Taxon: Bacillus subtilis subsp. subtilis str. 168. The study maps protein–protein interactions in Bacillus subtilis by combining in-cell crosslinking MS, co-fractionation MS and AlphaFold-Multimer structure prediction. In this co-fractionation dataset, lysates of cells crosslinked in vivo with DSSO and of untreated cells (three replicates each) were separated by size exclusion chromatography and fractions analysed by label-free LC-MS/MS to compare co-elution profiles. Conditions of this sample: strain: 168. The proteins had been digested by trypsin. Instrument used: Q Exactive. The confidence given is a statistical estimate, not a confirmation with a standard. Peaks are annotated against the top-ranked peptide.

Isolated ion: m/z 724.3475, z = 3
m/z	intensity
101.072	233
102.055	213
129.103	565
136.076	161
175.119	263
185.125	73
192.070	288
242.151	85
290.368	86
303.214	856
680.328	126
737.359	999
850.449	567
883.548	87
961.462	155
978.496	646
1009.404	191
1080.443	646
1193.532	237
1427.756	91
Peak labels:
175.119: y1 +R
303.214: y2 +K
680.328: y5 +FDD
737.359: y6 +G
850.449: y7 +L
978.496: y8 +Q
1009.404: b9
1080.443: b10 +A
1193.532: b11 +I
961.462: y8-NH3
242.151: internal IQ
101.072: imm Q
102.055: imm E
136.076: imm Y
Match: KTAEN(deam)DGYEAIQLGFDDKR
Match confidence: fair
Measured neutral mass: 2170.021 Da